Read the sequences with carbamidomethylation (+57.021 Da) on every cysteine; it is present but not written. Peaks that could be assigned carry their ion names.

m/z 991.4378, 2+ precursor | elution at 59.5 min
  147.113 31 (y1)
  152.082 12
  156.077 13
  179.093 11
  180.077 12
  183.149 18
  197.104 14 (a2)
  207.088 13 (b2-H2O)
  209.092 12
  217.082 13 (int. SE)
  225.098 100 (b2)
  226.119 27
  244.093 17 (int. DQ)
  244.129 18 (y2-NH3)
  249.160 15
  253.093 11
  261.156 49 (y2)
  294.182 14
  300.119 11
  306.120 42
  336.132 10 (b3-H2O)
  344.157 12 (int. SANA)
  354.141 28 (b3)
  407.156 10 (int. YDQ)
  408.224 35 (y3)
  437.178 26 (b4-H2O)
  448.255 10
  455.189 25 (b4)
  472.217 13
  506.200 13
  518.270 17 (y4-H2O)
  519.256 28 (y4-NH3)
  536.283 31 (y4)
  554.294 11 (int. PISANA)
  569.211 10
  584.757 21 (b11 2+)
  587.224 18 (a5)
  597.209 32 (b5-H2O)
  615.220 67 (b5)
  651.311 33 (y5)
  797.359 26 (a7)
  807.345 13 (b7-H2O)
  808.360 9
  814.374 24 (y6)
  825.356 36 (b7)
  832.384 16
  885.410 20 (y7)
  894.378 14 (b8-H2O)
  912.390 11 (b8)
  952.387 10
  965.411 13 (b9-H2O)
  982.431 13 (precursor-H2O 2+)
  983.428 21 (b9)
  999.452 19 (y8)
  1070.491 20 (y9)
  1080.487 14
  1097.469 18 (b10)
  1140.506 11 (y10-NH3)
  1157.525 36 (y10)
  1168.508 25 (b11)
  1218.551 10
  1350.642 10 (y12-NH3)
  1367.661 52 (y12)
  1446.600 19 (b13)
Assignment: HSETCPISANAYDQFNK
Chance of being right: 99%
Modified residues: only the fixed ones
Chemical formula: C84H124N24O30S
Error: -1.3 ppm
Cleavages seen: 14 of 16
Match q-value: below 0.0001
Protein: Bacillithiol system redox-active protein YtxJ (ytxJ, A0A6B1RUL4)
Location: 26-42
Species: Staphylococcus aureus
Precursor neutral mass: 1980.861 Da

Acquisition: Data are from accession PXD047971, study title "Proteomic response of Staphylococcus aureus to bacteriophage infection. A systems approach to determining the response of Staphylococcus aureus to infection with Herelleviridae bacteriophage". The sample originates from Staphylococcus aureus. The sample: strain: SA191REV (sequence type 239); material: cells; medium: LB. The digestion used trypsin. Measured on Q Exactive HF.